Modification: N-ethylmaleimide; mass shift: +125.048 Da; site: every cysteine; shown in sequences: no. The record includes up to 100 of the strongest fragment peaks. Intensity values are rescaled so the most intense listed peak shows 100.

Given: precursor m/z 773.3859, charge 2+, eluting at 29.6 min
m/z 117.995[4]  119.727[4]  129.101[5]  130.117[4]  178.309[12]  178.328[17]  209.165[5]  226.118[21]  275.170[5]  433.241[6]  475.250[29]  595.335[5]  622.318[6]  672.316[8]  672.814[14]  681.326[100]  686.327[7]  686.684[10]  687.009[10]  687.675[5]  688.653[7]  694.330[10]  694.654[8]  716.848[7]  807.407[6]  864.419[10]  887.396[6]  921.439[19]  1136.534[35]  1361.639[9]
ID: LAPQSQGGGQFPSSGK (firm)
Elemental formula: C66H104N20O23; Precursor error: -0.7 ppm; Intensity explained: 68%; Bonds covered: 8 of 15; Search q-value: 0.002; Precursor neutral mass: 1544.757 Da; Termini: one end was not made by the enzyme
Peak labels: 129.101 is y1-H2O, 226.118 is int PQ, 475.250 is y5, 622.318 is y6, 672.316 is y14-H2O^2, 672.814 is y14-NH3^2, 681.326 is y14^2, 716.848 is y15^2, 807.407 is y8, 864.419 is y9, 921.439 is y10, 1136.534 is y12, 1361.639 is y14

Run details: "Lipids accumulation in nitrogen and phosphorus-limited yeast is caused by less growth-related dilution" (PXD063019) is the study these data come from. Organisms in this study: Yarrowia lipolytica and Rhodotorula toruloides. Conditions of this sample: strain: IFO0880; material: cells; method: label-free data-dependent acquisition, Orbitrap Fusion Lumos. Cleaved with trypsin. Fragment ions were generated by HCD.